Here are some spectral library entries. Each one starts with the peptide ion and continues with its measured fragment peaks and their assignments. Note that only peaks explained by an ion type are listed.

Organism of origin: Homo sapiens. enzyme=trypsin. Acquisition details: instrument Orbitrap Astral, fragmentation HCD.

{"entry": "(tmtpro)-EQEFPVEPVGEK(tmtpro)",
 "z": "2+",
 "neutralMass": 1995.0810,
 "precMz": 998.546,
 "MZ": [434.254, 451.317, 534.331, 580.366, 637.386, 663.372, 691.355, 810.430, 833.502, 838.435, 935.480, 944.549, 962.552, 1158.664, 1163.586, 1545.774],
 "height": [190, 930, 106, 269, 709, 110, 999, 112, 341, 294, 101, 106, 186, 267, 212, 199],
 "annotation": ["b1", "y1", "a2", "y2", "y3", "a3", "b3", "a4", "y5", "b4", "b5", "y6-H2O", "y6", "y8", "b7", "b11"]}
ID confidence: 0.99